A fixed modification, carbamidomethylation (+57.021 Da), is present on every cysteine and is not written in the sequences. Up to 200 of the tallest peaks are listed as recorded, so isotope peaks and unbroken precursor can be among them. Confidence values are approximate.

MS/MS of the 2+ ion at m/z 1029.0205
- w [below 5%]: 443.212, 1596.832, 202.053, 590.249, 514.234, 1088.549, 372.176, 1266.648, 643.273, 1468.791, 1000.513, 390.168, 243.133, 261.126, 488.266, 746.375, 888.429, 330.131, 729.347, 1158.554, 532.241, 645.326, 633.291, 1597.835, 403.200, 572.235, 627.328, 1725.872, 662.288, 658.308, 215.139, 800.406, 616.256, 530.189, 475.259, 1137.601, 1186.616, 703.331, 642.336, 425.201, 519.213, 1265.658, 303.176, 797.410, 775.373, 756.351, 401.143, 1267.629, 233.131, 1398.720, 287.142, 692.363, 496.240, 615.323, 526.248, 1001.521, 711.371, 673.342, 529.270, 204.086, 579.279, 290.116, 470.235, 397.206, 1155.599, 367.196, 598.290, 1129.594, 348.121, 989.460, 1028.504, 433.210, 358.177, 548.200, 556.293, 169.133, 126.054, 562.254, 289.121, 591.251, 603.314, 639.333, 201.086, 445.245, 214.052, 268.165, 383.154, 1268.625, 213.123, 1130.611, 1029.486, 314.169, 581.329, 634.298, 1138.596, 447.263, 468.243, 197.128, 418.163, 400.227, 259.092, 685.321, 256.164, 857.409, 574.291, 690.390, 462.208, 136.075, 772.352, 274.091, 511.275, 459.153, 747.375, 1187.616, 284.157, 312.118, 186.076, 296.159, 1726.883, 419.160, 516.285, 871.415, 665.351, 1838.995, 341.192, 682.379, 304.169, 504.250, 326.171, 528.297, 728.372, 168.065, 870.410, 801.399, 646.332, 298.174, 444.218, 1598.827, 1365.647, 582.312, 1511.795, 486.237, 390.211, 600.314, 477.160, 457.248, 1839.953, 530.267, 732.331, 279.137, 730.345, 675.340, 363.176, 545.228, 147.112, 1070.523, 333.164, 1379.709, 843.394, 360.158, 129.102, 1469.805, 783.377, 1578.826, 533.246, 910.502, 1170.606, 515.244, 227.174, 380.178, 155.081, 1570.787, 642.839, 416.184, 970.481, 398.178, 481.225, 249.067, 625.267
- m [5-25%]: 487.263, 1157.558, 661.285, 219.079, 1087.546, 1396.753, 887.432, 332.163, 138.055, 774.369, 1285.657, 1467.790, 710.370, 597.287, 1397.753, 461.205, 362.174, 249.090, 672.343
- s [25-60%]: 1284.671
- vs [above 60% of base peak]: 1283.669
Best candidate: AM[Oxidation]LEEALPVSLSQGQPSRQ (prob. 99%)
Elemental formula: C86H145N25O31S
Cleavages seen: 16 of 18
Observed mass: 2056.026 Da
Order not fixed by the main ion series: A1-M2, R18-Q19
Fragment assignments:
* 155.081 = b2-CH4SO+
* 169.133 = int. PV-CO
* 197.128 = int. PV
* 201.086 = int. EA
* 215.139 = int. LE-CO
* 219.079 = b2+
* 233.131 = int. M[Oxidation]L-CO
* 243.133 = int. LE
* 259.092 = int. EE
* 261.126 = int. M[Oxidation]L
* 268.165 = b3-CH4SO+
* 296.159 = int. EAL-H2O
* 303.176 = y2+
* 304.169 = a3+
* 312.118 = int. EEA-H2O
* 314.169 = int. EAL
* 330.131 = int. EEA
* 332.163 = b3+
* 333.164 = b3+ isotope
* 341.192 = int. PSR
* 372.176 = int. LEE
* 390.168 = int. M[Oxidation]LE
* 390.211 = y3+
* 397.206 = b4-CH4SO+
* 433.210 = a4+
* 443.212 = int. LEEA
* 444.218 = int. LEEA isotope
* 461.205 = b4+
* 462.208 = b4+ isotope
* 470.235 = y4-NH3+
* 487.263 = y4+
* 488.266 = y4+ isotope
* 519.213 = int. M[Oxidation]LEE
* 526.248 = b5-CH4SO+
* 562.254 = a5+
* 572.235 = b5-H2O+
* 590.249 = b5+
* 591.251 = b5+ isotope
* 597.287 = b6-CH4SO+
* 598.290 = b6-CH4SO+ isotope
* 615.323 = y5+
* 633.291 = a6+
* 634.298 = a6+ isotope
* 642.336 = y12++
* 642.839 = y12++ isotope
* 643.273 = b6-H2O+
* 661.285 = b6+
* 662.288 = b6+ isotope
* 672.343 = y6+
* 673.342 = y6+ isotope
* 710.370 = b7-CH4SO+
* 711.371 = b7-CH4SO+ isotope
* 746.375 = a7+
* 747.375 = a7+ isotope
* 756.351 = b7-H2O+
* 774.369 = b7+
* 775.373 = b7+ isotope
* 783.377 = y7-NH3+
* 800.406 = y7+
* 870.410 = y8-NH3+
* 871.415 = b8+
* 887.432 = y8+
* 888.429 = y8+ isotope
* 970.481 = b9+
* 1000.513 = y9+
* 1001.521 = y9+ isotope
* 1070.523 = y10-NH3+
* 1087.546 = y10+
* 1088.549 = y10+ isotope
* 1170.606 = b11+
* 1186.616 = y11+
* 1187.616 = y11+ isotope
* 1265.658 = y12-H2O+
* 1266.648 = y12-NH3+
* 1283.669 = y12+
* 1284.671 = y12+ isotope
* 1396.753 = y13+
* 1397.753 = y13+ isotope
* 1467.790 = y14+
* 1468.791 = y14+ isotope
* 1469.805 = y14+ 2nd isotope
* 1570.787 = b15+
* 1578.826 = y15-H2O+
* 1596.832 = y15+
* 1597.835 = y15+ isotope
* 1598.827 = y15+ 2nd isotope
* 1725.872 = y16+
* 1726.883 = y16+ isotope

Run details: The sample originates from Homo sapiens. Recorded for this sample: material: urine; clinical group: healthy; extract: protein fraction (ultrafiltration retentate, digested); fraction: fraction 3-5; method: LC-MS/MS, Q Exactive. The peptide ions were fragmented by HCD.